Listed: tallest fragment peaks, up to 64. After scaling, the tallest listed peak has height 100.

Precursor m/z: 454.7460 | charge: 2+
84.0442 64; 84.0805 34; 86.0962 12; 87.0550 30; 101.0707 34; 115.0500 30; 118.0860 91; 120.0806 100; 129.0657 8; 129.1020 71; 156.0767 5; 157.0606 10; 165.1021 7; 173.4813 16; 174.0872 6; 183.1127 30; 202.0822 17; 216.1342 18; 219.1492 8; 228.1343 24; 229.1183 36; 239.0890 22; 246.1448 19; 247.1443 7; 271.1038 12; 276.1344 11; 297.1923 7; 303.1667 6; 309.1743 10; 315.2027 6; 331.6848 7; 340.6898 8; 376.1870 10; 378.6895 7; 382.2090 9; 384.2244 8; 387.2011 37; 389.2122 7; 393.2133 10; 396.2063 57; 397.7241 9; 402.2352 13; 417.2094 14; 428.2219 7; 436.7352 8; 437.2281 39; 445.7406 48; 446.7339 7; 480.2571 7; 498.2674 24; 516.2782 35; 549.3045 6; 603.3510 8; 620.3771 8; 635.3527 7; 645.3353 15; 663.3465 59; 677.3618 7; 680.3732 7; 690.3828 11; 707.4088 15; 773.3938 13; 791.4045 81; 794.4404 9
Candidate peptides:
  GGSSKVFQV [99%]
PTMs: none; Calculated mass: 907.4763 Da; Backbone bonds with an ion: 7 of 8; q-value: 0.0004; Protein: Dual specificity protein kinase TTK (TTK, P33981); Location: 534-542; Taxon: Homo sapiens; Neutral mass: 907.477 Da
Fragment annotation:
  84.04 Q-NH3 immonium
  84.08 K-NH3 immonium
  87.06 a2
  101.07 Q immonium
  115.05 b2
  118.09 y1
  120.08 F immonium
  174.09 a3
  202.08 b3
  216.13 internal SK
  219.15 internal VF-CO
  228.13 y2-H2O
  229.12 y2-NH3
  246.14 y2
  247.14 internal VF
  271.10 b4-H2O
  276.13 internal FQ
  297.19 internal SKV-H2O
  303.17 internal SSK
  315.20 internal SKV
  376.19 y3-NH3
  387.20 b8-H2O^2
  389.21 y7-NH3^2
  393.21 y3
  396.21 b8^2
  397.72 y7^2
  402.24 internal SSKV
  417.21 b5
  445.74 parent-H2O^2
  498.27 b6-H2O
  516.28 b6
  603.35 y5-NH3
  620.38 y5
  635.35 a7
  645.34 b7-H2O
  663.35 b7
  690.38 y6-NH3
  707.41 y6
  773.39 b8-H2O
  791.40 b8
  794.44 y7

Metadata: Source species: Homo sapiens. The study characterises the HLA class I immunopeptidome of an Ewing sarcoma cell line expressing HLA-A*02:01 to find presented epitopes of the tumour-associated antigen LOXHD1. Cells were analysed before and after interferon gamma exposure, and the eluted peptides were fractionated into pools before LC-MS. Conditions of this sample: run type: fraction series; strain: SK-N-MC expressing HLA-A*02:01; material: cells; health: Ewing sarcoma; treatment: interferon gamma; dose: 100 IU/mL; time: 24 h; extract: HLA class I peptides (bb7.2 immunoprecipitation); fraction: 6. No digest: the peptides were measured without adding a protease. Mass spectrometer Orbitrap Fusion, fragmentation HCD.